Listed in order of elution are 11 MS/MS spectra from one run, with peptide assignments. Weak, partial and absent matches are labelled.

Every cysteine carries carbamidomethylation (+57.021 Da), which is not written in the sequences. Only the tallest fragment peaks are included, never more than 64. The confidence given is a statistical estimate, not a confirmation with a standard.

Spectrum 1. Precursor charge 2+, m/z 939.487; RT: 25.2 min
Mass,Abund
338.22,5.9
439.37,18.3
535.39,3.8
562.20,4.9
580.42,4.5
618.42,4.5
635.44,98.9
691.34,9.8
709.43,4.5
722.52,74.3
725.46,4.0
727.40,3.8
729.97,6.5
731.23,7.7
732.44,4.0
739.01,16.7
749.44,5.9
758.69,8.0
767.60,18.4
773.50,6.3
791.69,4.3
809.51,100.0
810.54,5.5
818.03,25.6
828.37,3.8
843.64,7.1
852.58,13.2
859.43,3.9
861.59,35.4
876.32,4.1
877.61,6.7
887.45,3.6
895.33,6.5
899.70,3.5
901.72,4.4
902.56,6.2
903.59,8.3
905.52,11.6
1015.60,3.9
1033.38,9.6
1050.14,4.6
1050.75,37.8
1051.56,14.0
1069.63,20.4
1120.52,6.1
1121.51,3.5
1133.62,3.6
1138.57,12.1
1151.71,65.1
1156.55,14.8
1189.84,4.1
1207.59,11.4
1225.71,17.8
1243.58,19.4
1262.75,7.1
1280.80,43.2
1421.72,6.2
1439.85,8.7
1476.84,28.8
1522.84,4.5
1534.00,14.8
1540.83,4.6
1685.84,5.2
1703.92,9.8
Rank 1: GVSTGPVETLQSSPVTYR (prob. 99%)
Peak assignments: 338.22 y2 | 439.37 y3 | 580.42 b7-H2O | 618.42 y5-NH3 | 635.44 y5 | 709.43 b8-H2O | 722.52 y6 | 727.40 b8 | 729.97 y13-H2O++ | 739.01 y13++ | 758.69 y14-H2O++ | 767.60 y14++ | 809.51 y7 | 818.03 y15++ | 828.37 b9 | 852.58 y16-H2O++ | 861.59 y16++ | 1050.75 y9 | 1051.56 y9 13C | 1069.63 b11 | 1133.62 y10-H2O | 1138.57 b12-H2O | 1151.71 y10 | 1156.55 b12 | 1225.71 b13-H2O | 1243.58 b13 | 1262.75 y11-H2O | 1280.80 y11 | 1421.72 b15-H2O | 1439.85 b15 | 1476.84 y13 | 1522.84 b16-H2O | 1534.00 y14 | 1540.83 b16 | 1685.84 b17-H2O | 1703.92 b17

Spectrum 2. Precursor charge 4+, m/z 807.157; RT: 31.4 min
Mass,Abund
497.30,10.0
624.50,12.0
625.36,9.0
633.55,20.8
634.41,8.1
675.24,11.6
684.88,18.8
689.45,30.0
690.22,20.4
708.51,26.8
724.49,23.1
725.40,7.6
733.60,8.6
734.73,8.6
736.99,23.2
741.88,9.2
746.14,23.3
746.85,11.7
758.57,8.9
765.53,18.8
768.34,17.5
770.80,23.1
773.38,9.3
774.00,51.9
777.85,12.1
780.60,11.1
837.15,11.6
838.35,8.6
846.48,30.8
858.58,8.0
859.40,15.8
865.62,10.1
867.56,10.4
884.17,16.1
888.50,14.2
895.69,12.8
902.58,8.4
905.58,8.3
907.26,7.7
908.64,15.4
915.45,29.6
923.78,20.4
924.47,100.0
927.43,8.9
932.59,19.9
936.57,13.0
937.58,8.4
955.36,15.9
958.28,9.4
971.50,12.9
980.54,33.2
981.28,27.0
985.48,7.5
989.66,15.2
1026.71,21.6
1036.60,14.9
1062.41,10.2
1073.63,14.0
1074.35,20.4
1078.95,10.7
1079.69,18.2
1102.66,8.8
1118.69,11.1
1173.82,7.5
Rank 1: RGFGSQLGEFWLGNDHIHALTAQGTNELR via the M+1 peak (prob. 90%); RGFGSQLGEFWLGN[+0.9840]DHIHALTAQGTNELR (prob. 5%)
Peak assignments, taking the likeliest candidate: 633.55 b6 or b11++ | 689.45 y6 | 846.48 b23+++ | 888.50 y8 | 895.69 y16++ | 932.59 b9 | 958.28 b17++ | 980.54 y18++ | 989.66 y9 | 1026.71 b18++ | 1062.41 b19++ | 1073.63 y19++ | 1079.69 b10 | 1102.66 y10 | 1118.69 b20++ | 1173.82 y11

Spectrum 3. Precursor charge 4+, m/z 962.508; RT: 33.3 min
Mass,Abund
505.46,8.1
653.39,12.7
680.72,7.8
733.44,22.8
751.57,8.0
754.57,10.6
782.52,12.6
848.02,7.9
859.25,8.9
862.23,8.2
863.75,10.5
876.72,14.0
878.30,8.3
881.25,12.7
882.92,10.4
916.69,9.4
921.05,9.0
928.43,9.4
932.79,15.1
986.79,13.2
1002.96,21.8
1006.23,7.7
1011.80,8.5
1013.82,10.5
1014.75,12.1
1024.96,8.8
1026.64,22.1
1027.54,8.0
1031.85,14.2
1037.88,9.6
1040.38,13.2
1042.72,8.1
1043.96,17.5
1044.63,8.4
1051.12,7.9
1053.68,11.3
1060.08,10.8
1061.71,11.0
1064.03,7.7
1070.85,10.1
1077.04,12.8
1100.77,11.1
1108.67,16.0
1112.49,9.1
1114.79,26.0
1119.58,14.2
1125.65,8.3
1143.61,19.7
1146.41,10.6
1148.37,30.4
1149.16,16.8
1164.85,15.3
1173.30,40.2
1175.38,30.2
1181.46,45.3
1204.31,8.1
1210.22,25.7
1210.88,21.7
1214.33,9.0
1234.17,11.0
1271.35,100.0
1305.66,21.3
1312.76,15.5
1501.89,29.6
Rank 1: GEPVSADKYVTSAPVPEPEPKAPASYFVQSVLTVSAK via the M+1 peak (prob. 90%)
Peak assignments: 505.46 y5 | 653.39 b13++ | 751.57 b15++ | 848.02 y24+++ | 932.79 y9 | 1011.80 y19++ | 1013.82 y10-H2O | 1014.75 y10-NH3 | 1031.85 y10 | 1051.12 y20-H2O++ | 1060.08 y20++ | 1125.65 b22++ | 1148.37 b33+++ | 1173.30 y22++ | 1181.46 b34+++ | 1271.35 y24++ | 1305.66 b13 | 1501.89 b15

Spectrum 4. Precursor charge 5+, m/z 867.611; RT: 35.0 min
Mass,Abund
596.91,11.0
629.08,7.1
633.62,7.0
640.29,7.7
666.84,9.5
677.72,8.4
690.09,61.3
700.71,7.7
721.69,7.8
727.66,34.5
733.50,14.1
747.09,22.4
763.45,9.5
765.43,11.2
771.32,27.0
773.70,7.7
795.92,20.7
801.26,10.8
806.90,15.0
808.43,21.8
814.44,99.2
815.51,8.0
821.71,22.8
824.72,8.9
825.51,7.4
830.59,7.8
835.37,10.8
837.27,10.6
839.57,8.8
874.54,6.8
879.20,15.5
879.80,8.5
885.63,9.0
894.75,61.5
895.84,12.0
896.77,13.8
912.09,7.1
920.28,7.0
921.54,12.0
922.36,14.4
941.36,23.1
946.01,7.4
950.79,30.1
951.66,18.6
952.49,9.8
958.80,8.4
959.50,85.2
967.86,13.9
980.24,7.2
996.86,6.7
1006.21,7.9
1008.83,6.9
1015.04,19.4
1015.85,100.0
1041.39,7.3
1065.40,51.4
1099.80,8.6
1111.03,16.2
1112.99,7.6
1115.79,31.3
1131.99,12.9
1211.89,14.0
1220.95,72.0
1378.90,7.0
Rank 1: GHILSGWHTIYLP[+15.9949]DCQPLTVLCDM[+15.9949]DTDGGGWTVFQRR (prob. 25%); GHILSGWHTIYLPDCQP[+15.9949]LTVLCDM[+15.9949]DTDGGGWTVFQRR (prob. 10%)
Peak assignments, taking the likeliest candidate: 633.62 b11++ | 690.09 b12++ | 814.44 y21+++ | 1065.40 y18++ | 1115.79 y19++ | 1220.95 y21++ | 1378.90 b12

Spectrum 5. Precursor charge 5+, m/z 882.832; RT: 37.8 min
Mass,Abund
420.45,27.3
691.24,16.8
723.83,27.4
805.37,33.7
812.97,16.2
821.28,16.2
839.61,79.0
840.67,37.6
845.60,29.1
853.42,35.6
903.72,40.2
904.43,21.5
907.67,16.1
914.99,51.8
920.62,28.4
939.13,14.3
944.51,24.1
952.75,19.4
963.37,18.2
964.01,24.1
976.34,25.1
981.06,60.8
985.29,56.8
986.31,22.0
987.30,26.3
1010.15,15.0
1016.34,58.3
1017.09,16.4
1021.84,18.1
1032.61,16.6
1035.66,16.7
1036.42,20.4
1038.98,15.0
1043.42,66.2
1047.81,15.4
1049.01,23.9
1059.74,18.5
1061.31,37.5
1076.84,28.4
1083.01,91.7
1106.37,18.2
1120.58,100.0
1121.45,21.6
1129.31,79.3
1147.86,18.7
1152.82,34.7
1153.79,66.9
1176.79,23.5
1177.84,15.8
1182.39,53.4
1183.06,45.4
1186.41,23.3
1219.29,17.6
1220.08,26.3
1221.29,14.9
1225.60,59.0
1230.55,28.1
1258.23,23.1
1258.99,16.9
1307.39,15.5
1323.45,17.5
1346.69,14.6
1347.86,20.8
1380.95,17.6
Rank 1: APASYFVQSVLTVSAKDWSDGETYTCVVGHEALPHTVTER via the M+2 peak (prob. 95%)
Peak assignments: 420.45 y7++ | 839.61 y7 | 840.67 y7 13C | 903.72 y16++ | 920.62 y24+++ | 952.75 y8 | 963.37 y25+++ | 985.29 y17++ | 1032.61 b10-H2O | 1035.66 y18++ | 1049.01 y28+++ | 1120.58 y30+++ | 1152.82 y10 | 1182.39 y32+++ | 1186.41 y21++ | 1258.23 y34+++ | 1346.69 y12

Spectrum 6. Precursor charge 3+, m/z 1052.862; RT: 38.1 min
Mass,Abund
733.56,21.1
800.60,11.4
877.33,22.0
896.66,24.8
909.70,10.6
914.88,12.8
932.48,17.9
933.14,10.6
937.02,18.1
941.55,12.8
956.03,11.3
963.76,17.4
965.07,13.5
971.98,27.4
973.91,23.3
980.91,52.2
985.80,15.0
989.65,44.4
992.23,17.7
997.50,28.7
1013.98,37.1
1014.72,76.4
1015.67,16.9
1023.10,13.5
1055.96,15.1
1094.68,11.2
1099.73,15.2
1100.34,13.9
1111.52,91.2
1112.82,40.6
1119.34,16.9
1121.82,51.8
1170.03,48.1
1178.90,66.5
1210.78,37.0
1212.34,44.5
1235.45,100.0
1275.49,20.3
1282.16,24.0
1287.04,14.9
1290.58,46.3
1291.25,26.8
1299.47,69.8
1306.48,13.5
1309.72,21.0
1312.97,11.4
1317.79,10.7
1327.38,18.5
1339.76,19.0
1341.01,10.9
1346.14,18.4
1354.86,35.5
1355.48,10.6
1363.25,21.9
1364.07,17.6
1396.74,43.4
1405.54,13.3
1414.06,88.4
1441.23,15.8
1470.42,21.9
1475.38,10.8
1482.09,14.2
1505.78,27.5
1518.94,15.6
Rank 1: SELTQQLNTLFQDKLGEVNTYTEDLQK via the M+1 peak (prob. 50%); SELTQQLNTLFQ[+0.9840]DKLGEVNTYTEDLQK (prob. 30%); SELTQQLN[+0.9840]TLFQDKLGEVNTYTEDLQK (prob. 15%)
Peak assignments, taking the likeliest candidate: 733.56 y6 | 800.60 b7 | 877.33 y15++ | 896.66 y7 or b8-H2O | 973.91 b17++ | 980.91 y25+++ | 997.50 y8 | 1014.72 y17++ | 1023.10 b18++ | 1111.52 y9 | 1121.82 y19++ | 1178.90 y20++ | 1210.78 y10 | 1212.34 b21++ | 1235.45 y21++ | 1299.47 y22++ | 1327.38 b23++ | 1339.76 y11 | 1363.25 y23++ | 1396.74 y12 | 1414.06 y24++ | 1441.23 b25++ | 1470.42 y25++ | 1518.94 b13

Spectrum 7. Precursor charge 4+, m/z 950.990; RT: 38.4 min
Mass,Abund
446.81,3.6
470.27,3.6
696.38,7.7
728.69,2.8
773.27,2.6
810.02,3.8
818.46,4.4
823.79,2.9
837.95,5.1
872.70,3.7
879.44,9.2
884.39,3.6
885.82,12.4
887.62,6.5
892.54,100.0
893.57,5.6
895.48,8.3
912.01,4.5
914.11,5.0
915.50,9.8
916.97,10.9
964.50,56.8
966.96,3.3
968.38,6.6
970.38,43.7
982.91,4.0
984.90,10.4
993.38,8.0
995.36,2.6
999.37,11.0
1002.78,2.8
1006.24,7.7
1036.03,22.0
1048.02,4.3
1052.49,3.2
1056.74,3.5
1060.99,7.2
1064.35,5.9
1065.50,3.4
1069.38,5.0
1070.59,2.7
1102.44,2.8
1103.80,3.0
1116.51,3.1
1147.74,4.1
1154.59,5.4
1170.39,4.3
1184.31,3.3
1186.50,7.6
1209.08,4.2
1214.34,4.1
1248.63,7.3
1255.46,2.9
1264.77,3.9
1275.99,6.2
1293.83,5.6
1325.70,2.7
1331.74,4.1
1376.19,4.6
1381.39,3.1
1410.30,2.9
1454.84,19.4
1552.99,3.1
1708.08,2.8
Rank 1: GFSPADVFVQWLQKGEPVSADKYVTSAPVPEPEPK via the M+1 peak (prob. 85%)
Peak assignments: 446.81 y8++ | 470.27 y4 | 696.38 y6 | 892.54 y8 | 893.57 y8 13C | 895.48 b16++ | 964.50 b27-H2O+++ or b27-NH3+++ | 970.38 b27+++ | 984.90 b18-H2O++ or b18-NH3++ | 993.38 b18++ | 1006.24 y19++ | 1036.03 b29+++ | 1454.84 b27++ | 1552.99 b29++

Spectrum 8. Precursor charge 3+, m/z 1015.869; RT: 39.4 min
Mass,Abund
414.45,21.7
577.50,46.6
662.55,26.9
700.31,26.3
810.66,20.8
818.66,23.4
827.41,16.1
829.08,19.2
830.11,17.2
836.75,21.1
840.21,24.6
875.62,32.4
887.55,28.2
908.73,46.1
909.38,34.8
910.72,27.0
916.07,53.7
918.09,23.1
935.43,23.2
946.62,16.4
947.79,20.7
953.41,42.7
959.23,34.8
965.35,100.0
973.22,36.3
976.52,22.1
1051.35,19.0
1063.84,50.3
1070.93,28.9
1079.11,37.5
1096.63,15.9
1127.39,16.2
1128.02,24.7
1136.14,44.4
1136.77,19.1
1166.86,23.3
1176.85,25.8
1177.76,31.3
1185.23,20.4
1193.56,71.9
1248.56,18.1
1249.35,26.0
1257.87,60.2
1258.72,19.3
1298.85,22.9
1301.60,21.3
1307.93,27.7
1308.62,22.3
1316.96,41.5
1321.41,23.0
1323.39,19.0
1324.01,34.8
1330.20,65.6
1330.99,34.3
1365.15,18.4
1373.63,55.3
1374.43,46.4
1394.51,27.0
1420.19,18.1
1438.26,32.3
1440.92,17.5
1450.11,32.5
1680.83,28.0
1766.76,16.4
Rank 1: GIESGSEDLEVLHN[+0.9840]GLAFISTGLKYPGIK (prob. 75%)
Peak assignments: 414.45 y4 | 577.50 y5 | 662.55 y12++ | 818.66 y7 | 875.62 y8 | 887.55 y25+++ | 909.38 y17++ | 935.43 b18++ | 976.52 y9 | 1063.84 y10 | 1070.93 y20-H2O++ | 1127.39 y21-H2O++ | 1136.14 y21++ | 1176.85 y11 | 1193.56 y22++ | 1249.35 y23-H2O++ | 1307.93 b25-H2O++ | 1316.96 b25++ | 1321.41 y25-H2O++ | 1324.01 y12 | 1330.20 y25++ | 1365.15 b26++ or y26-H2O++ | 1373.63 y26++ | 1438.26 y27++ | 1450.11 b28++

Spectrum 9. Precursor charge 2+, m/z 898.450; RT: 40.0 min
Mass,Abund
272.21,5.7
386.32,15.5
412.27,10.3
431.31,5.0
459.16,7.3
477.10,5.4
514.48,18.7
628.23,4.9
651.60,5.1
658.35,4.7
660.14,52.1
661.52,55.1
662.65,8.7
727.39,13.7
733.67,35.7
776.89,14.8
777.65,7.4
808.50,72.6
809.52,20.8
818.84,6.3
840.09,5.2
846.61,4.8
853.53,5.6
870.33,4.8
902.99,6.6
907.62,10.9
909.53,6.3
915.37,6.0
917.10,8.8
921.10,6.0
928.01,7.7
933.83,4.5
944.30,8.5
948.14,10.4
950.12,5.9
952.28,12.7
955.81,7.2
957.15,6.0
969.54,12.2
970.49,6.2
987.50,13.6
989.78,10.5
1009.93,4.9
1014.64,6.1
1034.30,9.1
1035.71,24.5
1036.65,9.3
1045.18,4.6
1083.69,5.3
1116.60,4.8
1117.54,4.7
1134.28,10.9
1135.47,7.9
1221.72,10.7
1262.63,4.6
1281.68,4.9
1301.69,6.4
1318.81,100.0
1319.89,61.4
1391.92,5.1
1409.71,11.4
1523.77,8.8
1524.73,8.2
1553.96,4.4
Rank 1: IESFPWQVFFQNPR via the M+1 peak (prob. 99%)
Peak assignments: 272.21 y2 | 386.32 y3 | 459.16 b4-H2O | 514.48 y4 | 660.14 y10++ | 661.52 y5 | 662.65 y5 13C | 733.67 y11++ | 776.89 y12++ | 808.50 y6 | 809.52 y6 13C | 907.62 y7 | 969.54 b8-H2O | 987.50 b8 | 1035.71 y8 | 1036.65 y8 13C | 1116.60 b9-H2O | 1221.72 y9 | 1281.68 b10 | 1301.69 y10-NH3 | 1318.81 y10 | 1319.89 y10 13C | 1391.92 b11-H2O | 1409.71 b11 | 1523.77 b12 | 1524.73 b12 13C

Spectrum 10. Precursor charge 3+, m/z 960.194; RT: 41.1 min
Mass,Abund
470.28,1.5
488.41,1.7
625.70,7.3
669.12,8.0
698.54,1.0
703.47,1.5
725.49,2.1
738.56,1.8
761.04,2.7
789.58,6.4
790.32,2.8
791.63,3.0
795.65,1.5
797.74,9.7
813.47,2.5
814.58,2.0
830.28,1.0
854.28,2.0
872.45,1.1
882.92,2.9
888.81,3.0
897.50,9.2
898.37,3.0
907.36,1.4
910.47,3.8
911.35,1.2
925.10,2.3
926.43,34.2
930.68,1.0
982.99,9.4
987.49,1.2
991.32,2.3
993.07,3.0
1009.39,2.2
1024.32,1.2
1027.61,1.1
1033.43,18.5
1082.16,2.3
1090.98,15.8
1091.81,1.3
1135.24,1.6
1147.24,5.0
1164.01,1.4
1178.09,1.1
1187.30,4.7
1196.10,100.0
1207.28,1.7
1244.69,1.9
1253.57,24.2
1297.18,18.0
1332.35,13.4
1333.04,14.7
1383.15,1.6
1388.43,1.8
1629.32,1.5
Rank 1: LTASDPLDTLGSEGALSPGGLASLLRLPR via the M+1 peak (prob. 99%)
Peak assignments: 625.70 y12++ | 669.12 y13++ | 725.49 y14++ | 761.04 y15++ | 789.58 y16++ | 797.74 y24+++ | 813.47 b8 | 897.50 y18++ | 926.43 y19++ | 982.99 y20++ | 1009.39 b10-H2O | 1033.43 y21++ | 1090.98 y22++ | 1147.24 y23++ | 1196.10 y24++ | 1253.57 y25++ | 1297.18 y26++ | 1332.35 y27++

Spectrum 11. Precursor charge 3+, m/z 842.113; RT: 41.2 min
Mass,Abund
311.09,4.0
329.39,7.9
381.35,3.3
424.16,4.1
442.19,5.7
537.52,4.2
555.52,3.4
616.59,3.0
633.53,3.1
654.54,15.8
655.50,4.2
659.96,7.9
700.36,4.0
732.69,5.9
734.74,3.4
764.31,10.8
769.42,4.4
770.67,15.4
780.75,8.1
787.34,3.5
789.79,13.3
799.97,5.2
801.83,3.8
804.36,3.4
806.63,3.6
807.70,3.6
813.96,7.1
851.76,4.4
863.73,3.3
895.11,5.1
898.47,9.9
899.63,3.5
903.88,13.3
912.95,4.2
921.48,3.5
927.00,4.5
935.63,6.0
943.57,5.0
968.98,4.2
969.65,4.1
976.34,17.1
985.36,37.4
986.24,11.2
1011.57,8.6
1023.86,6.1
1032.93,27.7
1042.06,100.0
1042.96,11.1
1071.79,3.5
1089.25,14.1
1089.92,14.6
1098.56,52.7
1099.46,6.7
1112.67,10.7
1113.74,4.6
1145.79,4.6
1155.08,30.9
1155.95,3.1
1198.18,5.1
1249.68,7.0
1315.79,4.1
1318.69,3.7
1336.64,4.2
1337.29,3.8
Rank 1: NTLIIYLDKISHTLEDCISFK via the M+1 peak (prob. 99%)
Peak assignments: 329.39 b3 | 381.35 y3 | 537.52 b5-H2O | 555.52 b5 | 654.54 y5 | 655.50 y5 13C | 764.31 y19-H2O+++ | 769.42 y6 | 780.75 y13-H2O++ | 789.79 y13++ | 898.47 y7 | 899.63 y7 13C | 903.88 y15++ | 935.63 b16++ | 976.34 y16-H2O++ | 985.36 y16++ | 1011.57 y8 | 1032.93 y17-H2O++ or y17-NH3++ | 1089.25 y18-H2O++ | 1098.56 y18++ | 1112.67 y9 | 1113.74 y9 13C | 1155.08 y19++ | 1249.68 y10 | 1318.69 y11-H2O | 1336.64 y11

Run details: The study compares how serum proteins from mouse, pig and human coat (opsonize) polystyrene nanoparticles carrying poly-2-methyl-2-oxazoline or poly-2-ethyl-2-oxazoline, and how this affects uptake by phagocytes. Nanoparticle-bound proteins were identified by label-free, TMT and gel-band proteomics under conditions such as divalent cations, chelators or GlcNAc. Only one run is deposited. Proteins were proteolysed with trypsin. Fragmentation by CID; spectra measured on LTQ Orbitrap. The fragment scans are low resolution (about ±0.5 m/z).